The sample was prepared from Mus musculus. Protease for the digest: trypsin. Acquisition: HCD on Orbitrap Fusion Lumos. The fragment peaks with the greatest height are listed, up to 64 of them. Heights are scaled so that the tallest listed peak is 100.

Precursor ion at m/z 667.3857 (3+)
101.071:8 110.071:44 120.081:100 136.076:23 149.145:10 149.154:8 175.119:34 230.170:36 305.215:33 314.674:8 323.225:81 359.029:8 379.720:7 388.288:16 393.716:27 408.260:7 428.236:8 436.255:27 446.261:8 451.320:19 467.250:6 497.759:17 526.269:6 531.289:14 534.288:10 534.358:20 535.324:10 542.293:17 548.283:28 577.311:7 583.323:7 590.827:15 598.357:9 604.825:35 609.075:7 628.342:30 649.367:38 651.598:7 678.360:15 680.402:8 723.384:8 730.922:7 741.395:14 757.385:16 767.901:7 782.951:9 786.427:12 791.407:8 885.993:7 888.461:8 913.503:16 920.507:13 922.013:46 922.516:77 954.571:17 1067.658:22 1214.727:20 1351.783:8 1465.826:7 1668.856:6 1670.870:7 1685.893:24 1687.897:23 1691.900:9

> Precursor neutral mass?
Take the m/z, subtract 1.00728, multiply what remains by 3, and you get 1999.135 Da.

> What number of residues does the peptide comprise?
The peptide has 11 residues.

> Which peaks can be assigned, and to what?
y1 +R 175.119, y5 954.571, y6 +I 1067.658, y7 +F 1214.727, y8 +H 1351.783, y9 +N 1465.826, y10²⁺ +V 782.951, b1 +(+304.21)-M 436.255, b2 +V 535.324, b3 +N 649.367, b4 +H 786.427, b4²⁺ 393.716, b5²⁺ +F 467.250, a1 408.260, immonium H 110.071, immonium F 120.081, cleaved tag 305.215

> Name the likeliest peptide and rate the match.
(+304.21)-MVNHFIAEFK(+304.21)R (confidence 99%)

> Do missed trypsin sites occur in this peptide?
1, on the C-terminal side of K10.

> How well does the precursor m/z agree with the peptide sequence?
The calculated m/z comes out at 667.3847, for an error of +1.5 ppm.

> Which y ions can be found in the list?
y1, y5, y6, y7, y8, y9 and y10.